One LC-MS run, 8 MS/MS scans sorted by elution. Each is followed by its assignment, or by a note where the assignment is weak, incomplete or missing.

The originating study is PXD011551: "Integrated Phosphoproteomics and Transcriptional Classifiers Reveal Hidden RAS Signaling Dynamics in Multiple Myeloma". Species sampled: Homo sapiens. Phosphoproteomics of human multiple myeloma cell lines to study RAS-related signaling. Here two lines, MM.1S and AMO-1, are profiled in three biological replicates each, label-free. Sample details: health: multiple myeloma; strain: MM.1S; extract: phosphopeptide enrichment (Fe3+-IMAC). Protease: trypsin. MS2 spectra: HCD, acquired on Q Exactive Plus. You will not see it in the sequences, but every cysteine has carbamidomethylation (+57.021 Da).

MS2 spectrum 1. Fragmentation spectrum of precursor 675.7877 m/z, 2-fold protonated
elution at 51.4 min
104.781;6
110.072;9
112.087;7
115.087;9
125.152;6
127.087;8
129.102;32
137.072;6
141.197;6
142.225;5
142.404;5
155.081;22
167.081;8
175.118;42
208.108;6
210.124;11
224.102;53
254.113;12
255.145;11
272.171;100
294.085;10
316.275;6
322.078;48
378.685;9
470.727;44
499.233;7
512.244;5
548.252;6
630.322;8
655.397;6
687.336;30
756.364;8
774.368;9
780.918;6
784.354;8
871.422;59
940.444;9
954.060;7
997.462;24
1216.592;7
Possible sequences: {"GTPGS(+79.97)PSGTQEPR": "secure"}
Peak identities:
ion	m/z
y1+	175.118
y2+	272.171
y5+	630.322
y6+	687.336
y7+	774.368
y8+	871.422
y2-NH3+	255.145
y4-NH3+	512.244
y7-H2O+	756.364
y7-H2O++	378.685
y9-H3PO4+	940.444
y9-H3PO4++	470.727
y10-H3PO4+	997.462
y10-H3PO4++	499.233
int PG-CO	127.087
int PG	155.081
int PGS(+79.97)	322.078
imm R-NH3	112.087

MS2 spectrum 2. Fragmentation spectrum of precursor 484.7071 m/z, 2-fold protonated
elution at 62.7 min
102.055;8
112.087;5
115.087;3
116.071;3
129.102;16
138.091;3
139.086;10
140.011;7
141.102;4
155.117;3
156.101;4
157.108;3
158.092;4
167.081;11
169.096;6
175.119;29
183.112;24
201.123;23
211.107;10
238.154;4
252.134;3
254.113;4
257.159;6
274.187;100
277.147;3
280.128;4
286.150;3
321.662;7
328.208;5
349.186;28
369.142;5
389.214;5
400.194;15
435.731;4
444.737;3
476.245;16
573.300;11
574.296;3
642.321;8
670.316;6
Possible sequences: {"EVS(+79.97)PSDVR": "secure"}
Peak identities:
ion	m/z
y1+	175.119
y2+	274.187
y3+	389.214
y4+	476.245
y5+	573.300
y1-H2O+	157.108
y1-NH3+	158.092
y2-NH3+	257.159
y6-H3PO4+	642.321
y6-H3PO4++	321.662
b2-H2O+	211.107
a1+	102.055
a2+	201.123
imm R-NH3	112.087

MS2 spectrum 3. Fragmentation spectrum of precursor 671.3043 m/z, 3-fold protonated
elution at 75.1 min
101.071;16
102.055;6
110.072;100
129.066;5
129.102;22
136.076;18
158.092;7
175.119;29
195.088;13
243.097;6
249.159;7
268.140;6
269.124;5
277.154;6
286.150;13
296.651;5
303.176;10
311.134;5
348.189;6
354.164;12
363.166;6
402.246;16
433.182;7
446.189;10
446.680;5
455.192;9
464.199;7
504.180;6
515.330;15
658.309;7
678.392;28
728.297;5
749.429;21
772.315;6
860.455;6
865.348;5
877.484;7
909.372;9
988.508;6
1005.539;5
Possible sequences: {"HGARTS(+79.97)DSDQQAYLVQR": "favoured", "HGART(+79.97)SDSDQQAYLVQR": "outside chance"}
Same sequence; the site is what is uncertain.
Peak identities (top candidate):
ion	m/z
y1+	175.119
y2+	303.176
y3+	402.246
y4+	515.330
y5+	678.392
y6+	749.429
y7+	877.484
y8+	1005.539
b2+	195.088
b9++	504.180
y1-NH3+	158.092
y2-NH3+	286.150
y7-NH3+	860.455
y8-NH3+	988.508
b6-H3PO4++	296.651
b7-H3PO4++	354.164
b9-H3PO4+	909.372
b9-H3PO4++	455.192
int GA	129.066
int YL-CO	249.159
int YL	277.154
int AYL	348.189
int QAY	363.166
imm Q	101.071
imm H	110.072
imm Y	136.076

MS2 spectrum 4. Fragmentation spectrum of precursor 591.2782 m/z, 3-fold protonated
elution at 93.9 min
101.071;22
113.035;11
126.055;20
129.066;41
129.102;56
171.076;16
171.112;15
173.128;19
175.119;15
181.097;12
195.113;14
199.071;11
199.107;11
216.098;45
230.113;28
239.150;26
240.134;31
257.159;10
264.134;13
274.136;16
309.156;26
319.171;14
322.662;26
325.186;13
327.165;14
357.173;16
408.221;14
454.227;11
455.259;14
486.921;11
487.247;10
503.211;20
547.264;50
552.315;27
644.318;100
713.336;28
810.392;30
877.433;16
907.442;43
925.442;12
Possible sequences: {"TNPPTQKPPS(+79.97)PPMSGR": "secure"}
Peak identities:
ion	m/z
y1+	175.119
y3+	319.171
y5+	547.264
y5++	274.136
y6+	644.318
y6++	322.662
y9++	503.211
b2+	216.098
y7-H3PO4+	713.336
y7-H3PO4++	357.173
y8-H3PO4+	810.392
y9-H3PO4+	907.442
y9-H3PO4++	454.227
b2-NH3+	199.071
int PT-CO	171.112
int PT-H2O	181.097
int PP	195.113
int PT	199.107
int TQ	230.113
int QK	257.159
int NPP	309.156
int PTQ	327.165
int PTQK	455.259
int PPTQK	552.315
imm Q	101.071

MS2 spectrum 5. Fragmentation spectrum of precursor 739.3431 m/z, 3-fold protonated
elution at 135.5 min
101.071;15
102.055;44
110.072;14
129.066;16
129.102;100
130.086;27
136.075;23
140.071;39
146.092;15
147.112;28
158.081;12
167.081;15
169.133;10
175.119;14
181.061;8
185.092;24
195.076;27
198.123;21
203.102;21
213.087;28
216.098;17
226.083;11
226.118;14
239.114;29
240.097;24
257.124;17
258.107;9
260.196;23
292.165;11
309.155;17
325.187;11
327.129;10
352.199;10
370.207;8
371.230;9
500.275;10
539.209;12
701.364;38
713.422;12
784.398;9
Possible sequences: {"ETENTAYKVGNES(+79.97)PVQELK": "uncertain"}
Peak identities:
ion	m/z
y1+	147.112
y2+	260.196
y6+	713.422
y1-H2O+	129.102
y1-NH3+	130.086
y3-H2O+	371.230
y4-NH3+	500.275
b2-H2O+	213.087
a1+	102.055
a2+	203.102
int PVQ	325.187
imm Q	101.071
imm Y	136.075

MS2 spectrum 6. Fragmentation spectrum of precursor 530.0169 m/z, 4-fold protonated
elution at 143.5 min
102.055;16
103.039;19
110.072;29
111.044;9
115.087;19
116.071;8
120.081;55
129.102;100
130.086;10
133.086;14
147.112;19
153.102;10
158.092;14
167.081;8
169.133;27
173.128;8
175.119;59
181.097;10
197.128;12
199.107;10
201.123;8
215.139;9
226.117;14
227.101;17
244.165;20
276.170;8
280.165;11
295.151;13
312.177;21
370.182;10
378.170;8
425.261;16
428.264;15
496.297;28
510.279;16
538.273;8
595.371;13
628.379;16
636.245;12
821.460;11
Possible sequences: {"(+42.01)-AFKDTGKT(+79.97)PVEPEVAIHR": "favoured", "(+42.01)-AFKDT(+79.97)GKTPVEPEVAIHR": "outside chance"}
Same sequence; the site is what is uncertain.
Peak identities (top candidate):
ion	m/z
y1+	175.119
y2+	312.177
y3+	425.261
y4+	496.297
y5+	595.371
y7+	821.460
y1-NH3+	158.092
y2-NH3+	295.151
imm E	102.055
imm H	110.072
imm F	120.081

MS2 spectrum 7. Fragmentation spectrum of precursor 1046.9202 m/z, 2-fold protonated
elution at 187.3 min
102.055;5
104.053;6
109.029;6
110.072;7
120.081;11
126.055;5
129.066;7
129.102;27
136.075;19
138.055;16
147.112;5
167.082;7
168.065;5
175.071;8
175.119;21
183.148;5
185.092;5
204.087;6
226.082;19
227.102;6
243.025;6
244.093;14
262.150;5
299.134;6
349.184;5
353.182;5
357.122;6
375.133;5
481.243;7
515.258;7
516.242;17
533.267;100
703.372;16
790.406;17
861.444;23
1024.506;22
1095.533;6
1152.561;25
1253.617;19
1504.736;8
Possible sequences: {"SSS(+79.97)MS(+79.97)SLTGAYASGIPSSSR": "outside chance", "SSS(+79.97)MSS(+79.97)LTGAYASGIPSSSR": "outside chance", "SSSMS(+79.97)S(+79.97)LTGAYASGIPSSSR": "outside chance"}
Same sequence; the site is what is uncertain.
Peak identities (top candidate):
ion	m/z
y1+	175.119
y2+	262.150
y3+	349.184
y5+	533.267
y7+	703.372
y8+	790.406
y9+	861.444
y10+	1024.506
y11+	1095.533
y12+	1152.561
y13+	1253.617
b2+	175.071
y5-H2O+	515.258
y5-NH3+	516.242
b3-H3PO4+	244.093
b4-H3PO4+	375.133
int GA	129.066
int PS-H2O	167.082
int PS	185.092
imm M	104.053
imm Y	136.075

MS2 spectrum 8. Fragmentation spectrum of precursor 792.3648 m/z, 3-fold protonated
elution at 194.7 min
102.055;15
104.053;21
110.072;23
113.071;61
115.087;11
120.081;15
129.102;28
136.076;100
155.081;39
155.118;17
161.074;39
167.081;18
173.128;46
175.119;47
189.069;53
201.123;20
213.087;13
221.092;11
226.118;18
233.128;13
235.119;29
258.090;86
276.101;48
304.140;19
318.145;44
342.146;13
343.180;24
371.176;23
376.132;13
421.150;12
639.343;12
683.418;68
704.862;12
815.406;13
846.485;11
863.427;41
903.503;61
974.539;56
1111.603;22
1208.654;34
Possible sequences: {"GMSIYPGYMS(+79.97)PHAGYPAGGLLR": "secure"}
Peak identities:
ion	m/z
y1+	175.119
y7+	683.418
y8+	846.485
y9+	903.503
y10+	974.539
y11+	1111.603
y12+	1208.654
b2+	189.069
b3+	276.101
y13-H3PO4++	639.343
y14-H3PO4++	704.862
y17-H3PO4++	863.427
b3-H2O+	258.090
b4-H2O+	371.176
a2+	161.074
int PG	155.081
int SI-CO	173.128
int SI	201.123
int GY	221.092
int PAG	226.118
int PH	235.119
int YPG	318.145
imm M	104.053
imm H	110.072
imm Y	136.076